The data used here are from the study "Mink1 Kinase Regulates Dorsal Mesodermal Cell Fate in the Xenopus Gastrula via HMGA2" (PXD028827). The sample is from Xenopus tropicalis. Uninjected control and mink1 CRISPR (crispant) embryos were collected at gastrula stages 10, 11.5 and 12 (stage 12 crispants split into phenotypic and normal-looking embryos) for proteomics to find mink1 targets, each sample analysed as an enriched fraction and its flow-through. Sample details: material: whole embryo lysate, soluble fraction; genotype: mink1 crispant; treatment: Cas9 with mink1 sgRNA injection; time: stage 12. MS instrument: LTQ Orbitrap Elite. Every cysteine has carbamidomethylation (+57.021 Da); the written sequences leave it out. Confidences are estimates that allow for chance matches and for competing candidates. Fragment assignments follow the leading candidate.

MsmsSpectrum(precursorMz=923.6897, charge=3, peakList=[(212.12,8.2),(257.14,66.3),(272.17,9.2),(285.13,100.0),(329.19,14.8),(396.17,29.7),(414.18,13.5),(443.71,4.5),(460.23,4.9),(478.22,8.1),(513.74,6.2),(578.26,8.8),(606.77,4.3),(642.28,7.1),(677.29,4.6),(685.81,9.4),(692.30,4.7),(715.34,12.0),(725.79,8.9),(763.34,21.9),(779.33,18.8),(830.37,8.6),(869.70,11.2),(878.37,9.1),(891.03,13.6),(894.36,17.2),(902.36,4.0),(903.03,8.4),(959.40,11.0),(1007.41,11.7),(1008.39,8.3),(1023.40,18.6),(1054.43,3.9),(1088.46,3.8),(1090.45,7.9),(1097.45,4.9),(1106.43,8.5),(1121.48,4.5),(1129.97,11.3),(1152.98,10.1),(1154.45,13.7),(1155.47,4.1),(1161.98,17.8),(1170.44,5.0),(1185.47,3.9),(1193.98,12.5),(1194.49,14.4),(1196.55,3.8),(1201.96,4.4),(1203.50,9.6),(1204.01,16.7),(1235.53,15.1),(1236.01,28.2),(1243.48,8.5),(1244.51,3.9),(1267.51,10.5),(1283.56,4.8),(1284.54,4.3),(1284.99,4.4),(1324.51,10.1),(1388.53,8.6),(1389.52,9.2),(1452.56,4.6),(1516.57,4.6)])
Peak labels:
272.17: y2 +PR
329.19: y3 +G
692.30: y6 +SEM(+15.99)
779.33: y7 +S
894.36: y8 +D
1023.40: y9 +E
1154.45: y10 +M
1516.57: y14
285.13: b2 +HF
414.18: b3 +E
443.71: b8^2
715.34: y7-CH4SO
830.37: y8-CH4SO
959.40: y9-CH4SO
1090.45: y10-CH4SO
1324.51: y12-CH4SO
1452.56: y14-CH4SO
1193.98: y23-H3PO4^2
1267.51: y24-H3PO4^2
396.17: b3-H2O
478.22: b9-H3PO4^2
1106.43: b10-H2O
513.74: b10-H3PO4^2
578.26: b11-H3PO4^2
606.77: b12-H3PO4^2
642.28: b13-H3PO4^2
685.81: b14-H3PO4^2
725.79: b14-H2O^2
257.14: a2
891.03: parent-H3PO4^3
902.36: parent-CH4SO^3
1155.47: y10 isotope
1194.49: y23-H3PO4^2 isotope
Leading candidate: HFESTGRAS(+79.97)AEGASM(+15.99)MEDSSEM(+15.99)GPR - 30%; HFESTGRAS(+79.97)AEGASM(+15.99)M(+15.99)EDSSEMGPR - 25%; HFESTGRAS(+79.97)AEGASMM(+15.99)EDSSEM(+15.99)GPR - 25%; HFES(+79.97)TGRASAEGASM(+15.99)MEDSSEM(+15.99)GPR - 15%
The fragments leave the site open.
Precursor neutral mass: 2768.047 Da